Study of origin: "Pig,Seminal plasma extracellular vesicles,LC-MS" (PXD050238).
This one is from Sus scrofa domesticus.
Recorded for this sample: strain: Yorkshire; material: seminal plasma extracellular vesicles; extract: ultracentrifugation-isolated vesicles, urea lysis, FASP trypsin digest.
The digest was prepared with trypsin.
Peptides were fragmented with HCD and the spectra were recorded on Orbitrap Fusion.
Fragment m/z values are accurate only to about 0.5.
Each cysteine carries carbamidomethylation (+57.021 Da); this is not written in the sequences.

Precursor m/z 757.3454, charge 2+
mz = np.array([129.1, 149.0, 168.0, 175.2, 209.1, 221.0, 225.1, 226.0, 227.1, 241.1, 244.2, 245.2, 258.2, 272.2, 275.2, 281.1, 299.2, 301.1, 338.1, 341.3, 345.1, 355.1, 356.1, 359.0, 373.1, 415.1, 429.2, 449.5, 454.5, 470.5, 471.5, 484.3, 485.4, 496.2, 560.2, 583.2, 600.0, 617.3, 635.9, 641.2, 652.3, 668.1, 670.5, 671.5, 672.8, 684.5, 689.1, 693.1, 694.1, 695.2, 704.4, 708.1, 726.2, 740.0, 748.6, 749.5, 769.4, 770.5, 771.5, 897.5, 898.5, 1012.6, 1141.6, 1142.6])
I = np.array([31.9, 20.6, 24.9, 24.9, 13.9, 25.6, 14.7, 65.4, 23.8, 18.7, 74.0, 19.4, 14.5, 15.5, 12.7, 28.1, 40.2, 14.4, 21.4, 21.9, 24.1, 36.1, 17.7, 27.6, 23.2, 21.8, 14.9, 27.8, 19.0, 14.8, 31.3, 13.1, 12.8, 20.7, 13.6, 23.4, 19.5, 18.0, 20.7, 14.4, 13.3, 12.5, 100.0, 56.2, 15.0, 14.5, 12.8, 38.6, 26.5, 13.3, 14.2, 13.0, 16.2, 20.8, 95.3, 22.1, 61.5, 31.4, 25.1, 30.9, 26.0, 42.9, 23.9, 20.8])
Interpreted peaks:
- 175.2: y1 +R
- 496.2: y4 +SSF
- 670.5: y6 +SS
- 769.4: y7 +V
- 897.5: y8 +K
- 449.5: y8++
- 1012.6: y9 +D
- 1141.6: y10 +E
- 635.9: y11++ +E
- 693.1: y12++ +N
- 244.2: b2 +EN
- 373.1: b3 +E
- 617.3: b5 +ED
- 355.1: b3-H2O
- 484.3: b4-H2O
- 748.6: precursor-H2O++
- 671.5: y6 iso1
- 770.5: y7 iso1
- 1142.6: y10 iso1
ID: ENEEDKVSSSSFR
Confidence: very high, 99%
Modified residues: none; Molecular formula: C61H96N18O27; Bonds covered: 9 of 12; Neutral mass: 1512.676 Da